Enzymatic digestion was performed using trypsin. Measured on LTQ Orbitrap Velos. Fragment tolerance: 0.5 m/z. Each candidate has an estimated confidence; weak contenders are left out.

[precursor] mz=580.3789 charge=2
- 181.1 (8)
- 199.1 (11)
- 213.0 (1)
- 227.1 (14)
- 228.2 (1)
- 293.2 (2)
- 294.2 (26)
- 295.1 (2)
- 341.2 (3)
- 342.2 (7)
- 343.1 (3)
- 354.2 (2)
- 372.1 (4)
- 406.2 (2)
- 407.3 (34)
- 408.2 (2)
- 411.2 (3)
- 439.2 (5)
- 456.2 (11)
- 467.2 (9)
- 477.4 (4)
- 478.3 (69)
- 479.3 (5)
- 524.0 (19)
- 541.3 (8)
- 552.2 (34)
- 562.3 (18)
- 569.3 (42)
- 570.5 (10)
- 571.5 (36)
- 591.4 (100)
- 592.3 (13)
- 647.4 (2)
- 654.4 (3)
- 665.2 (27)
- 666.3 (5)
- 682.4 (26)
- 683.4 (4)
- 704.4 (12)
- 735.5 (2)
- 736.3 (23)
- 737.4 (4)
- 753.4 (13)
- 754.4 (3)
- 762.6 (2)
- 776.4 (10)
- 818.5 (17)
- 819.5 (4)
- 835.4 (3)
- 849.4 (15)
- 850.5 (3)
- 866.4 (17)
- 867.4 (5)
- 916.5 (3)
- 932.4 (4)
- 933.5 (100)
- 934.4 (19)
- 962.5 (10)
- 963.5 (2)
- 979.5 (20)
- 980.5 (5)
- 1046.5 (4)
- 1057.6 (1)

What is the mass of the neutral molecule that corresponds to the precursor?
Evaluating 2 × (m/z − 1.00728) gives 1158.743 Da.

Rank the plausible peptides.
LLDNLLALIR[+6.0201]
Reliability: 0.99
Competing matches: none

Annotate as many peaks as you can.
* 933.5 = y8
* 591.4 = y5
* 478.3 = y4
* 569.3 = b5
* 571.5 = precursor-H2O++
* 407.3 = y3
* 552.2 = b5-NH3
* 665.2 = b6-NH3
* 682.4 = b6
* 294.2 = y2
* 736.3 = b7-NH3
* 979.5 = b9
* 524.0 = y9++
* 934.4 = y8 iso1
* 866.4 = b8
* 818.5 = y7
* 849.4 = b8-NH3
* 227.1 = b2
* 592.3 = y5 iso1
* 753.4 = b7
* 704.4 = y6
* 199.1 = a2
* 456.2 = b4
* 962.5 = b9-NH3
* 467.2 = y8++
* 541.3 = a5
* 181.1 = y1
* 342.2 = b3
* 439.2 = b4-NH3
* 479.3 = y4 iso1
* 980.5 = b9 iso1
* 867.4 = b8 iso1
* 666.3 = b6-NH3 iso1
* 683.4 = b6 iso1
* 737.4 = b7-NH3 iso1
* 1046.5 = y9
* 819.5 = y7 iso1
* 654.4 = a6
* 850.5 = b8-NH3 iso1
* 754.4 = b7 iso1
* 916.5 = y8-NH3
* 408.2 = y3 iso1
* 963.5 = b9-NH3 iso1